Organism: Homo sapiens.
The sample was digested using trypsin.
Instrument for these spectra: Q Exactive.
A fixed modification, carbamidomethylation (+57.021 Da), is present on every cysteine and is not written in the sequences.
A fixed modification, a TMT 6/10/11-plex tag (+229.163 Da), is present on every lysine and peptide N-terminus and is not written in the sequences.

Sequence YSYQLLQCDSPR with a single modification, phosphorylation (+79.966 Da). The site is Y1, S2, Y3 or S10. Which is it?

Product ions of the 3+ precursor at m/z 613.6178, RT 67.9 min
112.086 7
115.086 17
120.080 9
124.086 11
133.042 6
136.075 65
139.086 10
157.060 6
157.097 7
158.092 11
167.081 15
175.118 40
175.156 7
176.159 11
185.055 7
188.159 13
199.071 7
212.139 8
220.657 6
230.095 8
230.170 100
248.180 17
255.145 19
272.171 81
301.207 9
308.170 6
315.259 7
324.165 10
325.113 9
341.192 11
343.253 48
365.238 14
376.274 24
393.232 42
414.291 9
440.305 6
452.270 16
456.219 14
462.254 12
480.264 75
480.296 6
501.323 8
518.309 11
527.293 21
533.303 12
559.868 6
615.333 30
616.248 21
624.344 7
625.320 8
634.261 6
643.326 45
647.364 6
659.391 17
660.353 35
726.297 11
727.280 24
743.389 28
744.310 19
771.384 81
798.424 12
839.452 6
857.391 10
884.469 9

Looking at b3 at 643.326, b4 at 771.384 and b5 at 884.469, the match is with S10, not with Y3. b2 at 480.264, b3 at 643.326 and b4 at 771.384 can be matched with the modification on S10, but not with it on S2. The site that agrees with b2 at 480.264, b3 at 643.326 and b4 at 771.384 is S10 and not Y1. Result: site S10, YSYQLLQCDS[Phospho]PR.

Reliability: almost certain
Ion assignments: 112.086 [immonium R-NH3]; 133.042 [immonium C(cam)]; 136.075 [immonium Y]; 158.092 [y1-NH3]; 175.118 [y1]; 230.170 [intact tag]; 255.145 [y2-NH3]; 272.171 [y2]; 341.192 [y3-H3PO4]; 365.238 [a1]; 393.232 [b1]; 452.270 [a2]; 456.219 [y4-H3PO4]; 462.254 [b2-H2O]; 480.264 [b2]; 615.333 [a3]; 616.248 [y5-H3PO4]; 625.320 [b3-H2O]; 643.326 [b3]; 743.389 [a4]; 744.310 [y6-H3PO4]; 771.384 [b4]; 857.391 [y7-H3PO4]; 884.469 [b5]